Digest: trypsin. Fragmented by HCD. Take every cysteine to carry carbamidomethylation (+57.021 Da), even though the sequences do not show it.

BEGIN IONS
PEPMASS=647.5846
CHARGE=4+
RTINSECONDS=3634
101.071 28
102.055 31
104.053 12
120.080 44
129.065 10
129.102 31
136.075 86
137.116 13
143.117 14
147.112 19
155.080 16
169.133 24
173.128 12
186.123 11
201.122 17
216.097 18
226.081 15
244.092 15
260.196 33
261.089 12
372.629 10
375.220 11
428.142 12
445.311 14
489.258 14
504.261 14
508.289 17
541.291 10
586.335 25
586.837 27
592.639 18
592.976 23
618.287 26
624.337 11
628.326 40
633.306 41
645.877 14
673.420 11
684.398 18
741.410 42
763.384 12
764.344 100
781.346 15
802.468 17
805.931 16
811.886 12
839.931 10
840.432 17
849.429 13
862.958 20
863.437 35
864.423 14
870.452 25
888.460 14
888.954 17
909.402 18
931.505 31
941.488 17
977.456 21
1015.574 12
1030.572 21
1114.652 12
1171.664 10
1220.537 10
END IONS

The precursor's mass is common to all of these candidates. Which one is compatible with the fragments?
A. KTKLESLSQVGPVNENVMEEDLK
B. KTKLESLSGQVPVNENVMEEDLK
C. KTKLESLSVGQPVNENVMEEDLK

KTKLESLSQVGPVNENVMEEDLK, labeled A. b and y ion matches: 17 for A, 14 for B and 14 for C.

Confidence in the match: very strong, 99%
Matched peaks: 101.07 -> Imm-Q; 102.06 -> Imm-E; 104.05 -> Imm-M; 129.10 -> y1-H2O; 147.11 -> y1; 260.20 -> y2; 375.22 -> y3; 504.26 -> y4; 508.29 -> b9^2; 586.34 -> b11^2; 586.84 -> b11^2+i; 633.31 -> y5; 684.40 -> b13^2; 741.41 -> b14^2; 764.34 -> y6; 805.93 -> b15^2; 862.96 -> b16^2; 977.46 -> y8; 1015.57 -> b9; 1114.65 -> b10; 1171.66 -> b11; 1220.54 -> y10